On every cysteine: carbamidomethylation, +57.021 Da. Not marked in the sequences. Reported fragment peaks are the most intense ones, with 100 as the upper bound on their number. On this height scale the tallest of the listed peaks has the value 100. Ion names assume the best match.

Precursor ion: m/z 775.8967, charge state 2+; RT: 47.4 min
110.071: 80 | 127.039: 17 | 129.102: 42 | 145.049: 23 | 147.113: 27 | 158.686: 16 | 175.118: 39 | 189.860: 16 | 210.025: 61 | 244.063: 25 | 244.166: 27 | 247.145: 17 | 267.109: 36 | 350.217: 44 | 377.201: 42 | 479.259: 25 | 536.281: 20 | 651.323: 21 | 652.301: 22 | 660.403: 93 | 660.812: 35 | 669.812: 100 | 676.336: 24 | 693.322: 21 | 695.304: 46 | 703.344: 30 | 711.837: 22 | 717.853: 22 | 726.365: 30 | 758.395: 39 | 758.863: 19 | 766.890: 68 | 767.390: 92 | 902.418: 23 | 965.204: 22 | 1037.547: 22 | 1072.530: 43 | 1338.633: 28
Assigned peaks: 147.113 is y1 +K | 377.201 is y3 +TE | 651.323 is y5 +HH | 902.418 is y7 +HN | 1072.530 is y9 +GL | 1338.633 is y11 +HE | 669.812 is y11++ | 726.365 is y12++ +L | 350.217 is b3 +VLH | 479.259 is b4 +E | 536.281 is b5 +G | 1037.547 is b9 | 129.102 is y1-H2O | 660.812 is y11-H2O++ | 717.853 is y12-NH3++ | 766.890 is prec-H2O++ | 767.390 is prec-NH3++ | 267.109 is int HE | 110.071 is imm(H)
Assignment: VLHEGLHNHHTEK (99%)
Formula: C67H103N23O20
Calculated monoisotopic mass: 1549.7750 Da
Mass error: +2.5 ppm
Share of listed intensity explained: 58%
Cleavages seen: 10 of 12
Precursor neutral mass: 1549.779 Da
Residues whose order the peaks leave open: H7-N8, T11-E12

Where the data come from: Species in the dataset: Homo sapiens and Mus musculus. Digest: trypsin. Acquisition was done on Q Exactive.